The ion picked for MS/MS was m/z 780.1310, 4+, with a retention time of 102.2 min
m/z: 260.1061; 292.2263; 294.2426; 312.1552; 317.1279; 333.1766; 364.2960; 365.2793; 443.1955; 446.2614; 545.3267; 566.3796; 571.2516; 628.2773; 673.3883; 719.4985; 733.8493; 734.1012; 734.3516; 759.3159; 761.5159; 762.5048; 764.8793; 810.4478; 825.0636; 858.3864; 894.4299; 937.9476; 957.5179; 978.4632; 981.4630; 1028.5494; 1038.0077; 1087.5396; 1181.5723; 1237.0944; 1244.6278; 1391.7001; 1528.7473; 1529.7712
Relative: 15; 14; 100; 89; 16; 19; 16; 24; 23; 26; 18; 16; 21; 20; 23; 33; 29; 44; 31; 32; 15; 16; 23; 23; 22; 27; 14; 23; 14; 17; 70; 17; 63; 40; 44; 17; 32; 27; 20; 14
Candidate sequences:
- ALPDVMQGMVLSSMQHFSEAFHQVLGEK with an M+1 precursor, probability 0.90
Intensity explained: 70%
Bonds covered: 17 of 27
Observed mass: 3116.495 Da (M+1 peak)
Order not fixed by the main ion series: A1-L2, P3-Q7, G8-M9, M14-Q15, S18-E19, G26-K28
Annotated peaks: 260.1061 = int. MQ, 312.1552 = int. PDV, 317.1279 = int. MQG, 333.1766 = y3, 443.1955 = int. PDVM, 446.2614 = y4, 545.3267 = y5, 571.2516 = int. PDVMQ, 628.2773 = int. PDVMQG, 673.3883 = y6, 733.8493 = y26(4+), 734.1012 = y26(4+) iso1, 734.3516 = y26(4+) iso2, 764.8793 = y13(2+), 810.4478 = y7, 894.4299 = y15(2+), 937.9476 = y16(2+), 957.5179 = y8, 981.4630 = y17(2+), 1028.5494 = y9, 1038.0077 = y18(2+), 1087.5396 = y19(2+), 1181.5723 = y21(2+), 1237.0944 = y22-NH3(2+), 1244.6278 = y11, 1391.7001 = y12, 1528.7473 = y13

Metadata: Species: Homo sapiens. Recorded for this sample: strain: U2OS; treatment: untreated; time: 0 h; extract: His10-SUMO-2 conjugate purification (denaturing). The enzyme used for digestion was trypsin. Tandem mass spectra were obtained by HCD.